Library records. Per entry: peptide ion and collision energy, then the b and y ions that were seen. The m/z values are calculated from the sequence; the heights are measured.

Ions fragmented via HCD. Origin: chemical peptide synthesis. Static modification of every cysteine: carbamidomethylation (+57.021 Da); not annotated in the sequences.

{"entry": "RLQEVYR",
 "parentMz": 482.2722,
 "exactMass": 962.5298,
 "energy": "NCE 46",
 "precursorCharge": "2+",
 "masses": [807.4359, 694.3519, 626.3621, 566.2933, 527.2936, 437.2507, 398.2510, 338.1823, 270.1924, 175.1190],
 "heights": [22, 20, 15, 12, 90, 22, 35, 12, 20, 100],
 "assignment": ["y6+", "y5+", "b5+", "y4+", "b4+", "y3+", "b3+", "y2+", "b2+", "y1+"]}

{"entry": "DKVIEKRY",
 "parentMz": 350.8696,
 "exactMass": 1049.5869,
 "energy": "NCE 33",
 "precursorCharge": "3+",
 "masses": [807.4723, 708.4039, 595.3198, 468.2873, 466.2773, 456.2816, 404.2398, 357.2133, 354.7056, 343.1976, 338.1823, 298.1635, 244.1292, 233.6423, 182.0812],
 "heights": [6, 50, 100, 5, 70, 4, 22, 1, 23, 33, 29, 3, 25, 3, 5],
 "assignment": ["y6+", "y5+", "y4+", "y7++", "y3+", "b4+", "y6++", "b6++", "y5++", "b3+", "y2+", "y4++", "b2+", "y3++", "y1+"]}

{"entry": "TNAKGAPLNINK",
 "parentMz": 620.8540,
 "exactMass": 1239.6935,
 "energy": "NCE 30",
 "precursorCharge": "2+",
 "masses": [1139.6531, 1094.5953, 980.5524, 867.4683, 826.4781, 769.4567, 753.4254, 698.4196, 640.3413, 601.3668, 570.3302, 543.2885, 488.2827, 477.7902, 472.2514, 415.2299, 374.2398, 261.1557, 147.1128],
 "heights": [1, 2, 5, 5, 100, 15, 4, 81, 2, 2, 12, 19, 13, 9, 4, 64, 9, 28, 8],
 "assignment": ["y11+", "b11+", "b10+", "b9+", "y8+", "y7+", "b8+", "y6+", "b7+", "y5+", "y11++", "b6+", "y4+", "y9++", "b5+", "b4+", "y3+", "y2+", "y1+"]}

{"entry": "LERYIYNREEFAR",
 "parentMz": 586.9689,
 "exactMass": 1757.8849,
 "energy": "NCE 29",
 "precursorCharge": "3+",
 "masses": [952.4887, 838.4457, 792.8939, 757.3754, 683.8411, 680.8359, 651.3097, 619.3198, 599.3042, 562.2984, 554.7985, 542.7621, 522.2671, 461.2305, 404.2090, 399.2350, 393.2245, 246.1561, 243.1339, 175.1190],
 "heights": [6, 18, 97, 39, 70, 100, 52, 21, 30, 9, 48, 30, 30, 6, 6, 21, 42, 9, 18, 79],
 "assignment": ["b7+", "b6+", "b12++", "b11++", "b10++", "y10++", "y5+", "b9++", "y9++", "b4+", "b8++", "y8++", "y4+", "y7++", "y6++", "b3+", "y3+", "y2+", "b2+", "y1+"]}

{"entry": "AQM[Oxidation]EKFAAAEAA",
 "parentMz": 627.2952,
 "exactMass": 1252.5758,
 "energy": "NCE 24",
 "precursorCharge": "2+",
 "masses": [1093.4983, 1054.4874, 964.4557, 907.4520, 893.4186, 822.3815, 751.3444, 604.2759, 582.7713, 547.2527, 482.7315, 476.1810, 454.2296, 447.2129, 432.2089, 361.1718, 347.1384, 290.1347, 200.1030, 161.0921],
 "heights": [23, 9, 23, 8, 17, 11, 3, 5, 55, 100, 28, 7, 5, 12, 3, 5, 3, 8, 18, 29],
 "assignment": ["b10+", "y10+", "b9+", "y9+", "b8+", "b7+", "b6+", "b5+", "b11++", "b10++", "b9++", "b4+", "y9++", "b8++", "y5+", "y4+", "b3+", "y3+", "b2+", "y2+"]}

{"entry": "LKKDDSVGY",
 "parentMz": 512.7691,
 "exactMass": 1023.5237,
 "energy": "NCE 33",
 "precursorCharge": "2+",
 "masses": [911.4469, 843.4570, 786.4356, 783.3519, 687.3672, 600.3351, 485.3082, 456.2271, 422.2322, 393.7214, 370.2813, 344.1872, 338.1711, 242.1863, 239.1026, 182.0812],
 "heights": [11, 19, 37, 33, 12, 8, 5, 9, 4, 5, 2, 3, 3, 8, 100, 85],
 "assignment": ["y8+", "b8+", "b7+", "y7+", "b6+", "b5+", "b4+", "y8++", "b8++", "b7++", "b3+", "b6++", "y3+", "b2+", "y2+", "y1+"]}

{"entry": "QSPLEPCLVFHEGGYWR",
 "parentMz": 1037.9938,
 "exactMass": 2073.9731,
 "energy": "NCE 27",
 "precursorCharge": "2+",
 "masses": [1649.7529, 1520.7103, 1423.6576, 1263.6270, 1150.5428, 1051.4745, 1024.5132, 973.9645, 930.4485, 904.4060, 825.3801, 767.3471, 760.8588, 638.3045, 581.2831, 555.2773, 426.2347, 361.1983, 216.0979, 175.1190],
 "heights": [9, 96, 5, 6, 15, 30, 4, 8, 100, 16, 9, 13, 64, 14, 4, 20, 5, 6, 5, 7],
 "assignment": ["y13+", "y12+", "y11+", "y10+", "y9+", "y8+", "b9+", "y16++", "y15++", "y7+", "y13++", "y6+", "y12++", "y5+", "y4+", "b5+", "b4+", "y2+", "b2+", "y1+"]}